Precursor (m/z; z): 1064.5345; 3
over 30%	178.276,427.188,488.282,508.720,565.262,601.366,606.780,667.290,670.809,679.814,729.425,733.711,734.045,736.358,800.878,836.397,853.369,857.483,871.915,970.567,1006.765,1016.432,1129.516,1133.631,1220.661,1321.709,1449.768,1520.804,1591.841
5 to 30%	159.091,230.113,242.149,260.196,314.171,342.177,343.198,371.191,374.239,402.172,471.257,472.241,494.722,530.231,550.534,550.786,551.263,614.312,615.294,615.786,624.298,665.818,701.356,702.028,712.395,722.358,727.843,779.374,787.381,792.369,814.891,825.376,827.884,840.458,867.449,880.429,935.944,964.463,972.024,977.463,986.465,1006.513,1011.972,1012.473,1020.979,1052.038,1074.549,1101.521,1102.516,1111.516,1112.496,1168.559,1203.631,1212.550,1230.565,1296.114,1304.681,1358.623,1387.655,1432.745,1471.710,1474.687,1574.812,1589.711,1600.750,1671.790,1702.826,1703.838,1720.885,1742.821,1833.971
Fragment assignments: W immonium 159.091, internal TQ 230.113, internal QL 242.149, y2 260.196, internal LEA 314.171, internal INN 342.177, internal ITQ 343.198, internal QLE 371.191, y3 374.239, b3 402.172, b6²⁺ 427.188, y4-NH3 471.257, internal TQLE 472.241, y4 488.282, b7²⁺ 508.720, b4 530.231, b8²⁺ 565.262, y5 601.366, b9-H2O²⁺ 606.780, b9²⁺ 615.786, b5 667.290, b10-H2O²⁺ 670.809, b10²⁺ 679.814, y6-NH3 712.395, b11-NH3²⁺ 727.843, y6 729.425, b11²⁺ 736.358, b12-NH3²⁺ 792.369, b12²⁺ 800.878, a6 825.376, b13-NH3²⁺ 827.884, b13²⁺ 836.397, y7-NH3 840.458, b6 853.369, y7 857.483, b14²⁺ 871.915, b15²⁺ 935.944, y8 970.567, b16-H2O²⁺ 977.463, b16²⁺ 986.465, b7 1016.432, b17-H2O²⁺ 1020.979, a8 1101.521, b18-H2O²⁺ 1102.516, b18²⁺ 1111.516, b8-NH3 1112.496, b8 1129.516, y9 1133.631, y10-NH3 1203.631, b9-H2O 1212.550, y10 1220.661, b9 1230.565, b21²⁺ 1296.114, y11-NH3 1304.681, y11 1321.709, b10 1358.623, y12-NH3 1432.745, y12 1449.768, b11 1471.710, y13 1520.804, y14-NH3 1574.812, y14 1591.841, b12 1600.750, b13 1671.790, y15 1720.885, b14 1742.821, y16 1833.971
Top hit: [+43.0058]-SRDQHWYITQLEAAQTSYIQQINNLK
Reliability: moderate

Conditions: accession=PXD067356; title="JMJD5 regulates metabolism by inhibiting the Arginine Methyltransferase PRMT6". The study covers Homo sapiens and Mus musculus. The protease used was trypsin. For these measurements the instrument was Orbitrap Fusion Lumos and fragmentation was done by HCD.